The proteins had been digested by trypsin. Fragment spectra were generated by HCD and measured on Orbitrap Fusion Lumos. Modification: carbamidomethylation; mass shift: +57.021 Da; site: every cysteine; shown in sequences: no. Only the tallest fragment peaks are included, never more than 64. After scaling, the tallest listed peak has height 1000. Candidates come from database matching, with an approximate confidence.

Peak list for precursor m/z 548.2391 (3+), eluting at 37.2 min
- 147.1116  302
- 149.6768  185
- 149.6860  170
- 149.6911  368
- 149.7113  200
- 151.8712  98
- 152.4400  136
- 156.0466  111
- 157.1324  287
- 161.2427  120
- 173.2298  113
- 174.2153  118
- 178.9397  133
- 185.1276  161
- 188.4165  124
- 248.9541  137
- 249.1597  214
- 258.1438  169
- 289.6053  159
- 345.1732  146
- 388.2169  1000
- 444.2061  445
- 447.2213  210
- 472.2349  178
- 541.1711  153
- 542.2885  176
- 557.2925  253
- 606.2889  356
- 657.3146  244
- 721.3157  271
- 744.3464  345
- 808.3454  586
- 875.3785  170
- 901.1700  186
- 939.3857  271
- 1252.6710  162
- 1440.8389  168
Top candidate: IAGSDIM[Oxidation]MSDAM[Oxidation]PSGK, high; or IAGSDIMM[Oxidation]SDAM[Oxidation]PSGK, very low
Modified residues: oxidation on M7 and oxidation on M12
Molecular formula: C65H111N17O26S3
Calculated monoisotopic mass: 1641.7048 Da
Mass error: -5.7 ppm
Matched intensity: 54%
Bond coverage: 9 of 15
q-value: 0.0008
Measured neutral mass: 1641.695 Da
Order taken from the database: I1-A2, G3-D5, A11-M12, P13-G15
Identified fragments (top candidate): 147.1116 y1, 157.1324 a2, 185.1276 b2, 388.2169 y4, 444.2061 b5, 542.2885 y6-CH4SO, 557.2925 b6, 606.2889 y6, 657.3146 y7-CH4SO, 721.3157 y7, 744.3464 y8-CH4SO, 808.3454 y8, 939.3857 y9